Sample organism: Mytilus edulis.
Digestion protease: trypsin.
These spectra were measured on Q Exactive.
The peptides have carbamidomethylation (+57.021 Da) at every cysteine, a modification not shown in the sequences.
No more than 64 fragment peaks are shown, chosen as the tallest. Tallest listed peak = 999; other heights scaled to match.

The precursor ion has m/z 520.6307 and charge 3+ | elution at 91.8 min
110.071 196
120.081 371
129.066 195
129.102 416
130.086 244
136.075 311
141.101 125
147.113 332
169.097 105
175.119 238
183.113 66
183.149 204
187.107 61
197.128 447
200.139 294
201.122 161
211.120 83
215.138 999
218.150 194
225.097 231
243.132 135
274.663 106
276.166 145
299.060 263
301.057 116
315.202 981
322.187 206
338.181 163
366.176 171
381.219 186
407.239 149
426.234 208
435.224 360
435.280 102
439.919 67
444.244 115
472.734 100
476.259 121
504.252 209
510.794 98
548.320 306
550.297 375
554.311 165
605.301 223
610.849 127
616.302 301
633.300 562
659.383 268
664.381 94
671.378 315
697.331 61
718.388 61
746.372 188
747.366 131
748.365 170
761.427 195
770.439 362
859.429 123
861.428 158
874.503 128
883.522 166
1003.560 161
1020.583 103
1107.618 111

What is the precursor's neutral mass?
Applying (m/z − 1.00728) × 3 yields 1558.870 Da.

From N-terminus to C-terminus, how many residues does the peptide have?
The peptide has 14 residues.

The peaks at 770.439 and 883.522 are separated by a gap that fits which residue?
The difference is 113.083, which corresponds to leucine or isoleucine (L/I), residue mass 113.084.

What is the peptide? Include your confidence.
EIPLSHIVNIEPAK
Confidence: high
Other candidates: none in contention

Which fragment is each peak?
ion	m/z
y1	147.113
y2	218.150
y3	315.202
y4	444.244
y6	671.378
y7	770.439
y8	883.522
y9	1020.583
y9 2+	510.794
y10	1107.618
y10 2+	554.311
y11 2+	610.849
y12 2+	659.383
y12 3+	439.919
b2	243.132
b9	1003.560
y1-H2O	129.102
y1-NH3	130.086
y2-H2O	200.139
y2-NH3	201.122
y4-H2O	426.234
a2	215.138
LSH internal	338.181
PLSHI internal	548.320
imm H	110.071